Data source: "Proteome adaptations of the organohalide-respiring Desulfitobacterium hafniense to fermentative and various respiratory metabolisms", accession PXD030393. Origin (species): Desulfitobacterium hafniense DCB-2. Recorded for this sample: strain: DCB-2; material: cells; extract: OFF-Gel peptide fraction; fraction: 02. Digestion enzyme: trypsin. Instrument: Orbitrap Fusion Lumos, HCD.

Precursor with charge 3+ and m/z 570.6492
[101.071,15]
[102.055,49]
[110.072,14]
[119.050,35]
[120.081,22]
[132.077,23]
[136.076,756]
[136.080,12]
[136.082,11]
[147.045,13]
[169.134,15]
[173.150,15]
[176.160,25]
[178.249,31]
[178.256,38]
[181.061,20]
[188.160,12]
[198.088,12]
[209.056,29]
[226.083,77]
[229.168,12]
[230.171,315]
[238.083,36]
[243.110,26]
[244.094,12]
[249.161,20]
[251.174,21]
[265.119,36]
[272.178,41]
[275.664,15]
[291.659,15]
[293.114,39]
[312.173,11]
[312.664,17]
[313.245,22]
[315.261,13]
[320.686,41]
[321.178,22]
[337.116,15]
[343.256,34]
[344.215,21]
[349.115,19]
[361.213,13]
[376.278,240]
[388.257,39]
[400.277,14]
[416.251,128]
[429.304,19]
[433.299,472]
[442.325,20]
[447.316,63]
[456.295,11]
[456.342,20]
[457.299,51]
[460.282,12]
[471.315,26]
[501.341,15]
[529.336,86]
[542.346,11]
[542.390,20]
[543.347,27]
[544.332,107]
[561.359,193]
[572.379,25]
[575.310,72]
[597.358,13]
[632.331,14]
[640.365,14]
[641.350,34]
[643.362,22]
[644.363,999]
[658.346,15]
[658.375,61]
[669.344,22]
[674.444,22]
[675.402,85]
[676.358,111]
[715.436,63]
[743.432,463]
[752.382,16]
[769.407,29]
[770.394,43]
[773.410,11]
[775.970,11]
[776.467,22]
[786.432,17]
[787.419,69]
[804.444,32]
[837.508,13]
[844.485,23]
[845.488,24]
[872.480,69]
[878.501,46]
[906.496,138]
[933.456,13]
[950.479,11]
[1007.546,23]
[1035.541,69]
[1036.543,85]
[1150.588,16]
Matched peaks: Imm-Q at 101.071, Imm-E at 102.055, Imm-Y at 136.076, int(EN-H2O) at 226.083, cleaved tag at 230.171, int(NQ) at 243.110, int(EN) at 244.094, int(YE-CO) at 265.119, int(YE) at 293.114, y1 at 376.278, a1 at 388.257, b1 at 416.251, y2 at 433.299, a2 at 501.341, b2 at 529.336, y3-H2O at 543.347, y3-NH3 at 544.332, y3 at 561.359, b3 at 644.363, y4-NH3 at 658.375, y4 at 675.402, a4 at 715.436, b4 at 743.432, y5-H2O at 786.432, y5-NH3 at 787.419, y5 at 804.444, a5 at 878.501, b5 at 906.496, y6-NH3 at 950.479, a6 at 1007.546, b6 at 1035.541, b6 isotope at 1036.543
Peptide matches:
1. [+229.1629]-WIDVYENQGK[+229.1629] - almost certain
Modified residues: a TMT 6/10/11-plex tag on the N-terminus and a TMT 6/10/11-plex tag on K10
Error: +3.9 ppm
Explained intensity: 75%
Cleavages seen: 9 of 9
Protein: Oligopeptidase F (Dhaf_3050, B8G012)
Protein positions: 350-359
Protein's organism: Desulfitobacterium hafniense
Measured neutral mass: 1708.926 Da